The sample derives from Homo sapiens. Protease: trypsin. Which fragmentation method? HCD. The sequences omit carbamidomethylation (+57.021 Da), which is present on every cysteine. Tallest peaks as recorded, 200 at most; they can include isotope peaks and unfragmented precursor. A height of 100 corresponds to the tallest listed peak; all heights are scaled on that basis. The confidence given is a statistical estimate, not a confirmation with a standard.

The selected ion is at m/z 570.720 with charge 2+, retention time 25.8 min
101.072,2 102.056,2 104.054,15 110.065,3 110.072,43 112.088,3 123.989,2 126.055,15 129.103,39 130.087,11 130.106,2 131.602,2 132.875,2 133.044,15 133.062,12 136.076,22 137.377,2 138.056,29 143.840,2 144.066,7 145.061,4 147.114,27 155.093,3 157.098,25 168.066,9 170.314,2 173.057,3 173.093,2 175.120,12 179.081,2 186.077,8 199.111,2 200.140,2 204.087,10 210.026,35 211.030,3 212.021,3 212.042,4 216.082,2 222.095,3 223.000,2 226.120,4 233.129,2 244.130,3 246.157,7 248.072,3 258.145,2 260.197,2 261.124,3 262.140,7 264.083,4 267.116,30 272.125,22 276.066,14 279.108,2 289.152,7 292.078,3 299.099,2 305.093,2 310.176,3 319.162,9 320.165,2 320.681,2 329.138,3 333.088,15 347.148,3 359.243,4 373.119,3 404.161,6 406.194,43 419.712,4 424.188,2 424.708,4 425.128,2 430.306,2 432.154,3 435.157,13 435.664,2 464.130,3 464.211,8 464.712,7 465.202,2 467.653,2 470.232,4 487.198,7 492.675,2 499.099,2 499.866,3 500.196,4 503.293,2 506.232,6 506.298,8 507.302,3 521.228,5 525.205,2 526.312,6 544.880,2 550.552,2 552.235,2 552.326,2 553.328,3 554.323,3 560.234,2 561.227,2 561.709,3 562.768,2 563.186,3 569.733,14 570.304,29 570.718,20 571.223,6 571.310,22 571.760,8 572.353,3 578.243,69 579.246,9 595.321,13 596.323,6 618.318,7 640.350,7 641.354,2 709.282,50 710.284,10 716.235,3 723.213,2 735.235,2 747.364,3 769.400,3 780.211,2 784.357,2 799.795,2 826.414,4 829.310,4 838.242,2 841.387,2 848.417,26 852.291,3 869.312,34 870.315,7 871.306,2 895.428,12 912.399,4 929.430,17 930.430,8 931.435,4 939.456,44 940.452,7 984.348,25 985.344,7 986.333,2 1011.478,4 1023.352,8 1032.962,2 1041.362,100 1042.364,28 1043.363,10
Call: VGDCMGDSGDK
Match confidence: 99%
Mods: only the fixed ones
Chemical formula: C42H69N13O20S2
Share of listed intensity explained: 50%
Bond coverage: 10 of 10
Source protein: Sodium-dependent phosphate transporter 1 (SLC20A1, Q8WUM9)
Order taken from the database: none
Marked peaks: 1041.362 is y10; 578.243 is y6; 709.282 is y7; 406.194 is y4; 129.103 is a2; 869.312 is y8; 1042.364 is y10 13C; 147.114 is y1; 157.098 is b2; 984.348 is y9; 272.125 is b3; 570.718 is precursor^2; 333.088 is internal-GDC; 133.044 is Imm-C(cam); 104.054 is Imm-M; 276.066 is internal-DC; 435.157 is y8^2; 130.087 is y1-NH3; 710.284 is y7 13C; 1043.363 is y10 13C2; 319.162 is y3; 579.246 is y6 13C; 1023.352 is y10-H2O; 985.344 is y9 13C; 870.315 is y8 13C; 262.140 is y2; 404.161 is a4; 571.223 is precursor^2 13C; 521.228 is y5; 145.061 is internal-SG; 264.083 is internal-CM-CO; 432.154 is b4; 563.186 is b5; 852.291 is y8-NH3; 173.057 is internal-GD; 464.130 is internal-GDCM; 292.078 is internal-CM; 244.130 is a3; 248.072 is internal-DC-CO; 561.709 is precursor-H2O^2; 735.235 is b7; 560.234 is y6-H2O; 435.664 is y8^2 13C; 561.227 is y6-NH3; 492.675 is y9^2; 320.165 is y3 13C; 130.106 is a2 13C